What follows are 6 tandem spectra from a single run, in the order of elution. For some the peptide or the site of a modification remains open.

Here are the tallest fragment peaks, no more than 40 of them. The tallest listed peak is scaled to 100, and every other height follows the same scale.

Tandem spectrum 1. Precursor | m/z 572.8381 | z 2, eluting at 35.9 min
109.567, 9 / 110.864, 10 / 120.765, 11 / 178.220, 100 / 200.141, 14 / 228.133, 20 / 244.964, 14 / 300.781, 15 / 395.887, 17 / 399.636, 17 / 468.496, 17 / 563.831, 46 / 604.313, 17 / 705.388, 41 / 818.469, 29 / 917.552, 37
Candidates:
#1 QVVIGTK[GG]TGK | 75%
#2 QVVIGTKTGK[GG] | 10%
The fragments leave the site open.
Species: Homo sapiens
Labelled peaks for the leading candidate:
200.141 → a2
228.133 → b2
563.831 → p-H2O^2
705.388 → y6
818.469 → y7
917.552 → y8

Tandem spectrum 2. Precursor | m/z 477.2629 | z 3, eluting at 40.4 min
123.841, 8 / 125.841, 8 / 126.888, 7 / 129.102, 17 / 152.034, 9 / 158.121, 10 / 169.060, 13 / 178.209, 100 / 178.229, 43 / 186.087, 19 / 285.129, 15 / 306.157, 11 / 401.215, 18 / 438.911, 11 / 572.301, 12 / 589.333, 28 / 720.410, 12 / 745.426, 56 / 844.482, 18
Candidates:
#1 GQTGK[GG]VGVNTNLK | 90%
Calculated mass: 1428.7685 Da | Backbone bonds with an ion: 4 of 12 | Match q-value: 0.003 | Species: Homo sapiens
Labelled peaks:
129.102 → y1-H2O
169.060 → b2-NH3
186.087 → b2
401.215 → internal TGK[GG]
572.301 → y5-NH3
589.333 → y5
745.426 → y7
844.482 → y8

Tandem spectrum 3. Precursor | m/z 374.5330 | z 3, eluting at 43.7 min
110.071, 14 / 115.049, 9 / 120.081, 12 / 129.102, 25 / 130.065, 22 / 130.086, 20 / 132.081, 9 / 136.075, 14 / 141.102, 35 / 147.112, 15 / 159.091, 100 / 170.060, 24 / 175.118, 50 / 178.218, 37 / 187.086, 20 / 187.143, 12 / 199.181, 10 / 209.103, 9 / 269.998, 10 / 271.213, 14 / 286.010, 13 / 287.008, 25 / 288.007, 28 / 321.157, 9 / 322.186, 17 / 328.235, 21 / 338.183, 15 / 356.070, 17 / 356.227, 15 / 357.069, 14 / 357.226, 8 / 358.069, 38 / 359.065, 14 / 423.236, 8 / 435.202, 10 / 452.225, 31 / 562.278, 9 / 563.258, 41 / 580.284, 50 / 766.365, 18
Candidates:
#1 K[GG]LWQNYR | 99%
Calculated mass: 1120.5778 Da | Backbone bonds with an ion: 5 of 6 | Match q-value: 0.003 | Species: Homo sapiens
Labelled peaks:
136.075 → Imm-Y
159.091 → Imm-W
175.118 → y1
321.157 → y2-NH3
328.235 → a2
338.183 → y2
356.227 → b2
435.202 → y3-NH3
452.225 → y3
562.278 → y4-H2O
563.258 → y4-NH3
580.284 → y4
766.365 → y5

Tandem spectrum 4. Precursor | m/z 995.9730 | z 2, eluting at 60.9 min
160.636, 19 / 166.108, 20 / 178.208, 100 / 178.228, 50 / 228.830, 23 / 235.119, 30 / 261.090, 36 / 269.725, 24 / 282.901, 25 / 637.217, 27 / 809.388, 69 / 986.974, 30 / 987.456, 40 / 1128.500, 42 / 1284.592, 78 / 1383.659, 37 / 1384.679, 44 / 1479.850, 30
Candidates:
#1 EMLPHVGVSDFC[Carbamidomethyl]ETK[GG]K | 75%
#2 EMLPHVGVSDFC[Carbamidomethyl]ETKK[GG] | 15%
The fragments leave the site open.
Species: Homo sapiens
Labelled peaks for the leading candidate:
235.119 → internal PH
261.090 → b2
809.388 → y13^2
986.974 → p-H2O^2
987.456 → p-NH3^2
1128.500 → y8
1284.592 → y10
1383.659 → y11

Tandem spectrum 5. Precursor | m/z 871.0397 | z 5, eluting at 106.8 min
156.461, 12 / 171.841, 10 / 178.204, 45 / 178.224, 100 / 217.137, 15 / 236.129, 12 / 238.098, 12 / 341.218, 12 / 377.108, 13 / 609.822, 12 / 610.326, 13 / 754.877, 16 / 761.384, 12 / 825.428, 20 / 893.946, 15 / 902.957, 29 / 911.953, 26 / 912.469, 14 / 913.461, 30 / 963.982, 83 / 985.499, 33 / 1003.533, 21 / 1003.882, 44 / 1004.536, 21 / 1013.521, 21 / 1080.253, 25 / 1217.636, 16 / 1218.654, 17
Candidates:
#1 TGQK[GG]LVEWHQLDVSSFLDQVTGFLGEHGQLDGLSSSPPK | 60%
Labelled peaks:
341.218 → y3
754.877 → y15^2
902.957 → b15-H2O^2
911.953 → b15^2
913.461 → y18^2
963.982 → y19^2
985.499 → b16^2
1013.521 → y20^2

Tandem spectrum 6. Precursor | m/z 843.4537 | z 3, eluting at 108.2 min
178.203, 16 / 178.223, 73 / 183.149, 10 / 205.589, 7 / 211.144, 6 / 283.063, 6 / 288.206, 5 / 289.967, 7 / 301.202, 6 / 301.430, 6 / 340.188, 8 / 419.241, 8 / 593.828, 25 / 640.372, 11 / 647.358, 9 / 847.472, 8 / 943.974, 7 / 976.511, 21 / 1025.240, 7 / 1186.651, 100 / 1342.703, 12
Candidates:
#1 LSEIMEK[GG]GQLVPLETVLDMLR | 90%
Calculated mass: 2527.3390 Da | Backbone bonds with an ion: 6 of 20 | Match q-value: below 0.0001 | Species: Homo sapiens
Labelled peaks:
183.149 → internal PL-CO
211.144 → internal PL
288.206 → y2
340.188 → internal PLE
419.241 → y3
593.828 → y10^2
647.358 → y5
847.472 → y7
976.511 → y8
1186.651 → y10
1342.703 → b11

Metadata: The sample comes from Homo sapiens. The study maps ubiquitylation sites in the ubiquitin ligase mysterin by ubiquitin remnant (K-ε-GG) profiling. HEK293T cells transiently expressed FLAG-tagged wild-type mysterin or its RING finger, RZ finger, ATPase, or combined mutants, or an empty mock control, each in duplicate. Sample details: strain: HEK293T; material: cells; genotype: mysterin RING finger mutant (H4014N) overexpression; extract: K-ε-GG ubiquitin remnant peptide enrichment. The peptides come from proteins digested with trypsin. Instrument: Orbitrap Fusion Lumos (fragmentation by HCD).